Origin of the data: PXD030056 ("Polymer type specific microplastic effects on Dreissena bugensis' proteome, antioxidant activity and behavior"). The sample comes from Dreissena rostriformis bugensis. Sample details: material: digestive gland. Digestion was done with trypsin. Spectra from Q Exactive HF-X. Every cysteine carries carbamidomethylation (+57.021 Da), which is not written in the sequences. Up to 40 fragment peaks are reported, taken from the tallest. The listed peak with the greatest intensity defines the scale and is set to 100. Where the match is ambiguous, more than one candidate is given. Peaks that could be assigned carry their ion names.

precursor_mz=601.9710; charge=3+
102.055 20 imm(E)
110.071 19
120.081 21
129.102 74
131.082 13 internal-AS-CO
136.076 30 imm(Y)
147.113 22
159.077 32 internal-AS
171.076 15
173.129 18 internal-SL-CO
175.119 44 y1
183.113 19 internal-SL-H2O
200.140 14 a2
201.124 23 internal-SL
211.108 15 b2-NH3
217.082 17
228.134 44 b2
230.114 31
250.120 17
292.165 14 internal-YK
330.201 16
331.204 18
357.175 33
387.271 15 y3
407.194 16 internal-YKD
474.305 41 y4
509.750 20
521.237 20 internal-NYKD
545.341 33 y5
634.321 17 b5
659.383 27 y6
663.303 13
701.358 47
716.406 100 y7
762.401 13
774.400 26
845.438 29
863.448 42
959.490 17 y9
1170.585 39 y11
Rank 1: INYKDPNNEGNASLVR
Posterior probability: 0.99
Alternatives: none found
Modified residues: none; Chemical formula: C76H122N24O27; Error: +0.0 ppm; Neutral mass: 1802.891 Da